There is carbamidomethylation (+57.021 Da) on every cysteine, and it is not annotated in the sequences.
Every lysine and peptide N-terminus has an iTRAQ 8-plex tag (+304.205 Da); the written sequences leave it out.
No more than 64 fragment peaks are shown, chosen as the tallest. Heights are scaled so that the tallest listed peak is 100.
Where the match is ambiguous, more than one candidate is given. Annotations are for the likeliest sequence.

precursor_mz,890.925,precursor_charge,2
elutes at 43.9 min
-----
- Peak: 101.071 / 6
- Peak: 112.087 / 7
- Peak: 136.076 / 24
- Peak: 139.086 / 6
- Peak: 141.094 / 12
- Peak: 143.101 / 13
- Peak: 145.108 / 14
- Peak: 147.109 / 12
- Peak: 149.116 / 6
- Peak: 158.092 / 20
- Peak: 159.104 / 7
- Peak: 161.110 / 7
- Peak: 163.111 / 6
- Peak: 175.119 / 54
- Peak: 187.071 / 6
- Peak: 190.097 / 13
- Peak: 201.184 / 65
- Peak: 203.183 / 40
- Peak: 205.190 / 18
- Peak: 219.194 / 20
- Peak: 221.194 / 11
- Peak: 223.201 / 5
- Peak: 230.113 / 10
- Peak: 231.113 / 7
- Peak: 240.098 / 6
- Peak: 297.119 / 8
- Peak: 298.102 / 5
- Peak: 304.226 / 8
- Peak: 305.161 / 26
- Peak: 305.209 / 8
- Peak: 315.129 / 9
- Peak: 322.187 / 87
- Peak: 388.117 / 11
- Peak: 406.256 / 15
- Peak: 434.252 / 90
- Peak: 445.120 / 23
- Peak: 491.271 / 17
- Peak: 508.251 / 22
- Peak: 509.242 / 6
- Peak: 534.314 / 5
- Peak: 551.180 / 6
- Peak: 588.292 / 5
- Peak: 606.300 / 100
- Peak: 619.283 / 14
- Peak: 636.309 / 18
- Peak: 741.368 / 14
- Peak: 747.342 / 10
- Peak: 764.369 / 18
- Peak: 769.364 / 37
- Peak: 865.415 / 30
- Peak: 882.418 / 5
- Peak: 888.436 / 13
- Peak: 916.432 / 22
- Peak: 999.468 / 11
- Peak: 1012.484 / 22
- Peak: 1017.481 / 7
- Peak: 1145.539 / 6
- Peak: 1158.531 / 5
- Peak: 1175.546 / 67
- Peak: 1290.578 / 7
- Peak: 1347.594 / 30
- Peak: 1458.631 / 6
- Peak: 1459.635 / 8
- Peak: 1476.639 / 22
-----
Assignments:
m/z 101.071: Imm-Q
m/z 112.087: Imm-R-NH3
m/z 136.076: Imm-Y
m/z 158.092: y1-NH3
m/z 175.119: y1
m/z 187.071: internal GE
m/z 230.113: internal TQ
m/z 297.119: internal QGE-H2O
m/z 305.161: y2-NH3
m/z 305.209: intact tag
m/z 315.129: internal QGE
m/z 322.187: y2
m/z 406.256: a1
m/z 434.252: b1
m/z 491.271: b2
m/z 508.251: y4
m/z 606.300: b3
m/z 619.283: y5-NH3
m/z 636.309: y5
m/z 741.368: a4
m/z 747.342: y6-NH3
m/z 764.369: y6
m/z 769.364: b4
m/z 865.415: y7
m/z 882.418: prec-NH3^2
m/z 888.436: a5
m/z 916.432: b5
m/z 999.468: b6-H2O
m/z 1012.484: y8
m/z 1017.481: b6
m/z 1145.539: b7
m/z 1158.531: y9-NH3
m/z 1175.546: y9
m/z 1290.578: y10
m/z 1347.594: y11
Interpretation: EGDYFTQQGEFR - 99%
Monoisotopic mass: 1779.8371 Da | Intensity explained: 69% | Cleavages seen: 10 of 11 | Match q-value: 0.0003 | Protein: dolichyl-diphosphooligosaccharide--protein glycotransferase (Stt3b, A0ABK0L9F4) | Residues: 690-701

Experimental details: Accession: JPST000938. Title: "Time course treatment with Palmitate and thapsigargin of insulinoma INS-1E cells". Sample species: Rattus rattus. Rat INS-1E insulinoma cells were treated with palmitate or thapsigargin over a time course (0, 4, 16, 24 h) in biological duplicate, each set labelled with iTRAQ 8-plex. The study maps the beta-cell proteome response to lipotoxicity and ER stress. Peptides were produced with trypsin as the protease. Which instrument and fragmentation? LTQ Orbitrap Velos and HCD.